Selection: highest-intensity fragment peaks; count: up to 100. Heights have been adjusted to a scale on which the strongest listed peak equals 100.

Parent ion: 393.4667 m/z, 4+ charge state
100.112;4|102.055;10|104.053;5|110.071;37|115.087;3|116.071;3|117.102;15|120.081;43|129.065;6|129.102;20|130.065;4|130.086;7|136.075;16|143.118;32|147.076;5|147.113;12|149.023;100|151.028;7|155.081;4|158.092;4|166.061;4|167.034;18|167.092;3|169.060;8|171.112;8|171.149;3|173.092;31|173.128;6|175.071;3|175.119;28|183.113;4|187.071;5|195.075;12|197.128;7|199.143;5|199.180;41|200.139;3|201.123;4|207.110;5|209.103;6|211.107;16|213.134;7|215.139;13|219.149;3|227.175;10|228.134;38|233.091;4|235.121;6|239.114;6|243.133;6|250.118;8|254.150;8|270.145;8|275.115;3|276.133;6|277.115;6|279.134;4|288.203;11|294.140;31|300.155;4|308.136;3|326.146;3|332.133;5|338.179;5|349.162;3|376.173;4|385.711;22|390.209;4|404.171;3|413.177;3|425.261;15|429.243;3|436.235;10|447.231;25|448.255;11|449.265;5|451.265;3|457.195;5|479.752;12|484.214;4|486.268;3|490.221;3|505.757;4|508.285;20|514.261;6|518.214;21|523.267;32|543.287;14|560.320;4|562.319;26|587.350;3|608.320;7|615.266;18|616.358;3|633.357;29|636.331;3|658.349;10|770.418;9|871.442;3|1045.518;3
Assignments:
175.119	y1 +R
288.203	y2 +L
425.261	y3 +H
213.134	y3++
562.319	y4 +H
633.357	y5 +A
770.418	y6 +H
385.711	y6++
436.235	y7++ +T
479.752	y8++ +S
1045.518	y9 +S
523.267	y9++
608.320	y11++ +GI
227.175	b2 +LL
158.092	y1-NH3
514.261	y9-H2O++
199.180	a2
300.155	int. LEG
308.136	int. STH-H2O
326.146	int. STH
413.177	int. SSTH
102.055	immonium E
110.071	immonium H
ID: LLEGISSTHAHHLR
Confidence in the match: 99%
Modified residues: none
Chemical formula: C68H111N23O20
Monoisotopic mass: 1569.8376 Da
Intensity explained: 30%

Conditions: In terms of species, the sample is from Homo sapiens. Sample details: run type: fraction series; strain: MHCC97H; material: cells; health: hepatocellular carcinoma; method: Q Exactive, data-dependent LC-MS/MS. Ion dissociation was performed by HCD.